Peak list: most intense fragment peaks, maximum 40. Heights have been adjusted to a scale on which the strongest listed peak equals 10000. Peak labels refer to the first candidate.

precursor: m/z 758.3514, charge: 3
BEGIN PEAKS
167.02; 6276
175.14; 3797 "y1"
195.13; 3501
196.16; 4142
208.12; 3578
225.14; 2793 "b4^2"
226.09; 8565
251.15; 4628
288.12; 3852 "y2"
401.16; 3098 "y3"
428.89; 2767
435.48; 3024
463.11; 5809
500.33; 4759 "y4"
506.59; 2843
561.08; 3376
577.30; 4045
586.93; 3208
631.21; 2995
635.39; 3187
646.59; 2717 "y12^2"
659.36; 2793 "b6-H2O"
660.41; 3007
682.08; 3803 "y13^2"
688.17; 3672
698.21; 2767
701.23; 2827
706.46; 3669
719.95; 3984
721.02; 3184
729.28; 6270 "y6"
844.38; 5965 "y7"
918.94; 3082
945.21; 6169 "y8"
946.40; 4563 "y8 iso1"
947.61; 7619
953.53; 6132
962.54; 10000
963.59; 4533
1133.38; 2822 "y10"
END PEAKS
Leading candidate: SS(+79.97)PPVEHPAGTSTTDNDVIIR (80%); or S(+79.97)SPPVEHPAGTSTTDNDVIIR (15%)
The fragments leave the site open.
Protein match: Ankycorbin (Rai14, Q9EP71); Position in protein: 413-433; Precursor neutral mass: 2272.032 Da

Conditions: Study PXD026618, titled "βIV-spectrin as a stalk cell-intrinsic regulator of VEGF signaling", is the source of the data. Sample: Mus musculus. Recorded for this sample: material: endothelial cells; extract: phosphopeptide enrichment, Fe-NTA. Spectrometer: Orbitrap Fusion Lumos. MS2 resolution: low (0.5 m/z tolerance).